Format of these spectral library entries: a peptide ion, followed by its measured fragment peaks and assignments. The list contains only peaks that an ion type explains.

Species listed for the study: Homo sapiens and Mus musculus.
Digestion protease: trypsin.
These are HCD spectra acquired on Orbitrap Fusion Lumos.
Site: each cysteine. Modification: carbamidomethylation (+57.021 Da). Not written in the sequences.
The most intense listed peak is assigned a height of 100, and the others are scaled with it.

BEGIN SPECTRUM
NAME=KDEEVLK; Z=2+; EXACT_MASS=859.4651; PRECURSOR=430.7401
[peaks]
147.113 [48] y1
226.119 [3] b2-H2O
227.102 [6] b2-NH3
242.186 [5] y2-H2O
244.129 [9] b2
245.077 [7] internal DE
260.197 [25] y2
356.145 [4] b3-NH3
358.161 [5] internal EEV
359.265 [9] y3
374.120 [25] internal DEE
422.227 [40] prec-NH3++
473.188 [22] internal DEEV
485.188 [17] b4-NH3
488.308 [7] y4
502.215 [10] b4
573.289 [10] a5
583.272 [5] b5-H2O
584.257 [19] b5-NH3
601.283 [24] b5
617.350 [19] y5
686.372 [8] a6
696.356 [4] b6-H2O
697.341 [6] b6-NH3
714.367 [13] b6
732.378 [100] y6
END SPECTRUM
Estimated probability: 0.99

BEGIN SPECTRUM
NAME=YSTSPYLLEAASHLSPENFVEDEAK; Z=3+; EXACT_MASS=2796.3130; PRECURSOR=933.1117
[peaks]
218.150 [22] y2
223.108 [65] a2
233.092 [31] b2-H2O
233.129 [25] internal PY-CO
251.103 [55] b2
261.124 [30] internal PY
334.140 [51] b3-H2O
374.208 [31] internal PYL
421.172 [37] b4-H2O
462.220 [25] y4
591.263 [26] y5
690.331 [18] y6
837.398 [17] y7
936.933 [25] y17++
951.442 [18] y8
993.476 [42] y18++
1050.017 [30] y19++
1131.549 [25] y20++
1177.536 [96] y10
1180.075 [97] y21++
1223.591 [30] y22++
1264.568 [100] y11
1274.115 [26] y23++
1377.652 [44] y12
1514.711 [25] y13
1601.744 [25] y14
1672.778 [18] y15
1743.817 [17] y16
END SPECTRUM
Estimated probability: 0.99

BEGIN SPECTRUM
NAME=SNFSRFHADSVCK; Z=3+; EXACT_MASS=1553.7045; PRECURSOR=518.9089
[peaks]
147.113 [34] y1
202.082 [50] b2
274.104 [100] internal ADS
307.144 [61] y2
438.710 [25] b7++
493.245 [29] y4
513.234 [42] prec-NH3+++
531.742 [23] b9++
566.252 [27] b10-H2O++
575.258 [24] b10++
603.789 [49] y10++
608.272 [33] y5
677.323 [97] y11++
679.309 [60] y6
END SPECTRUM
Estimated probability: 0.99

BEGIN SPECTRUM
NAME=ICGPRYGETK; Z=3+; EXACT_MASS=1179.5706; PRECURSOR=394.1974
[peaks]
147.113 [38] y1
230.150 [16] y2-H2O
248.161 [75] y2
425.725 [7] y7++
434.225 [25] y4
454.236 [50] y8++
525.246 [11] y9-H2O++
525.740 [13] y9-NH3++
534.251 [100] y9++
850.442 [9] y7
END SPECTRUM
Estimated probability: 0.99

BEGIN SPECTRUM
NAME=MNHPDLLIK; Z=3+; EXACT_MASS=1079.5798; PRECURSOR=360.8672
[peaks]
147.113 [100] y1
260.197 [54] y2
326.172 [76] internal PDL
342.203 [13] internal DLL
349.727 [21] y6++
373.281 [24] y3
383.150 [20] b3
439.256 [53] internal PDLL
486.366 [24] y4
595.229 [15] b5
601.392 [22] y5
698.445 [82] y6
708.314 [16] b6
END SPECTRUM
Estimated probability: 0.99